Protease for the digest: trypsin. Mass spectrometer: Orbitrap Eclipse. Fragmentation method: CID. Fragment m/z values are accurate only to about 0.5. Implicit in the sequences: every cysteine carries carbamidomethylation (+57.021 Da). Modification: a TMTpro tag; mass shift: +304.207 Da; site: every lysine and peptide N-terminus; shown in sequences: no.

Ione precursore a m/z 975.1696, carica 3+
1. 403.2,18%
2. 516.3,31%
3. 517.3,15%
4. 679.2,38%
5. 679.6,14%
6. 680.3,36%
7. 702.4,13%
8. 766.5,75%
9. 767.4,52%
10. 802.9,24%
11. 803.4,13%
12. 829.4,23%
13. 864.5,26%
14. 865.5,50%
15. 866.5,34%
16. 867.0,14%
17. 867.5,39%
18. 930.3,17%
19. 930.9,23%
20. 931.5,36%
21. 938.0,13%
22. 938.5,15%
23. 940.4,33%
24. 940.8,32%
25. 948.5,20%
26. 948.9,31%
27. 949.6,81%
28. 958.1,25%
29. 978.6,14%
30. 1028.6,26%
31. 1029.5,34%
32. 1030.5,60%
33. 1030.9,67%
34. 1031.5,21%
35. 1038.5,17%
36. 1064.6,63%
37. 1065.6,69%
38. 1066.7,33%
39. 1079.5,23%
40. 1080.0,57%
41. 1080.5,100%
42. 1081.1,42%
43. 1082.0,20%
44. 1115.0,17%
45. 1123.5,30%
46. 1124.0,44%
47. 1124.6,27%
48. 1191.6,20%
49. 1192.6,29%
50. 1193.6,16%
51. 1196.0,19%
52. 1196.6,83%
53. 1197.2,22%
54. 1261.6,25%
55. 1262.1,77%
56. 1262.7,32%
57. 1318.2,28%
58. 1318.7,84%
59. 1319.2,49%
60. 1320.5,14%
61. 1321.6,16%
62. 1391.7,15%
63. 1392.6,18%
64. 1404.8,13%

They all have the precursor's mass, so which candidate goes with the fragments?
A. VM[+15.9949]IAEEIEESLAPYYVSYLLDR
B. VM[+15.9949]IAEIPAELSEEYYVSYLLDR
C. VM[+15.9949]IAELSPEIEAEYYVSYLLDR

Answer: C, VM[+15.9949]IAELSPEIEAEYYVSYLLDR. b and y ions matched in the spectrum: 10 for A, 10 for B and 13 for C.

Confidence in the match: 99%
Fragment assignments: 403.2 y3 | 516.3 y4 | 679.2 y5 | 766.5 y6 | 802.9 b12++ | 864.5 b5 | 865.5 y7 | 866.5 y7 iso1 | 867.0 b13++ | 930.9 y15++ | 948.9 b14++ | 1028.6 y8 | 1030.9 y17++ | 1064.6 b7 | 1080.0 b16++ | 1123.5 b17++ | 1191.6 y9 | 1261.6 b19++ | 1318.2 b20++ | 1320.5 y10 | 1391.7 y11